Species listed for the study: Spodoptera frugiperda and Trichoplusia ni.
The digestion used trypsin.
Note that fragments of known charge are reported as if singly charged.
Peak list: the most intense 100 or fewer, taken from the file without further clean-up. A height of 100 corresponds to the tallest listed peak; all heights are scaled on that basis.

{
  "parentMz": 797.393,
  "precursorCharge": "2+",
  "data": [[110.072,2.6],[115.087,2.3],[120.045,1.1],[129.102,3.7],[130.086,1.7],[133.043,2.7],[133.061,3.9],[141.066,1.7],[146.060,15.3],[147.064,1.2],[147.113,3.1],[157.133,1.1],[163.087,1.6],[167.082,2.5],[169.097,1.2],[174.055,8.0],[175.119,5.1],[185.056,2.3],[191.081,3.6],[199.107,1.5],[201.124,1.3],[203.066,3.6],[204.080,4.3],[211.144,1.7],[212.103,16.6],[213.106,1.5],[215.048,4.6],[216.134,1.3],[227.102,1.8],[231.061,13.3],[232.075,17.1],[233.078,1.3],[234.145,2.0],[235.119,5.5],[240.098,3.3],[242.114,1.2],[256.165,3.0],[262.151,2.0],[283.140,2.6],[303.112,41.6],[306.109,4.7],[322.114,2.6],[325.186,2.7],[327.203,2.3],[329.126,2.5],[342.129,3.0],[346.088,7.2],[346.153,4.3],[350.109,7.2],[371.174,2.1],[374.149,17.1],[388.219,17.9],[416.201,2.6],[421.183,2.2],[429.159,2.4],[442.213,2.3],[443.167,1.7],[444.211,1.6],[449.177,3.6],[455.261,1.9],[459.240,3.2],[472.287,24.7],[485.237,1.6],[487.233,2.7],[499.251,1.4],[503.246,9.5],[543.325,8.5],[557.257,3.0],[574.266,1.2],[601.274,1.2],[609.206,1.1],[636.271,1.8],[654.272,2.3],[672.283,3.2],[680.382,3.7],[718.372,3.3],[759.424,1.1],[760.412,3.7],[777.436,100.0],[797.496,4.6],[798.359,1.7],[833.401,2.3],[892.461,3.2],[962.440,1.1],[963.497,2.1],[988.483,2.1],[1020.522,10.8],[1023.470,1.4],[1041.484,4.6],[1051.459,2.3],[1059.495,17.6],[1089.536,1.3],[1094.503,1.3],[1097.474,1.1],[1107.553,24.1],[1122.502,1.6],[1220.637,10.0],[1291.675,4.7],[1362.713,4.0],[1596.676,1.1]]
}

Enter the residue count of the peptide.
A total of 16 residues.

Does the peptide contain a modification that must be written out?
Yes; carbamidomethylation on C2.

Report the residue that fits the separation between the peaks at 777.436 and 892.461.
The peaks are 115.025 apart, matching aspartate (D) with residue mass 115.027.

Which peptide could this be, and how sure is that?
AC(cam)AALSGADPHAPLSR
Confidence: high

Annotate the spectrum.
H immonium at 110.07, C(cam) immonium at 133.04, internal AP at 169.10, y(1) at 175.12, internal LS at 201.12, a(2) at 204.08, internal PL at 211.14, b(2) at 232.08, b(2) M+1 at 233.08, internal PH at 235.12, internal AAL at 256.17, y(2) at 262.15, b(3) at 303.11, a(4) at 346.15, b(4) at 374.15, internal ADPH at 421.18, y(4)-17 at 455.26, a(5) at 459.24, y(4) at 472.29, b(5) at 487.23, y(5) at 543.33, b(6) at 574.27, b(13)-18^2 at 601.27, y(6) at 680.38, y(7)-18 at 759.42, y(7)-17 at 760.41, y(7) at 777.44, y(8) at 892.46, y(9) at 963.50, y(10) at 1020.52, a(11) at 1023.47, b(11) at 1051.46, y(11)-18 at 1089.54, a(12) at 1094.50, y(11) at 1107.55, b(12) at 1122.50, y(12) at 1220.64, y(13) at 1291.68, y(14) at 1362.71

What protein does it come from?
Sorting nexin-2 isoform X1 (LOC118266055, A0A9R0DPK9, Spodoptera frugiperda), residues 296 to 311; the same sequence is also encoded elsewhere (other genes: 2).

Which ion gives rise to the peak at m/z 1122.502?
The peak at m/z 1122.502 is the ion b(12), which here means the first 12 residues (ACAALSGADPHA), charge 1+.

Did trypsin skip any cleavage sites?
The peptide contains none.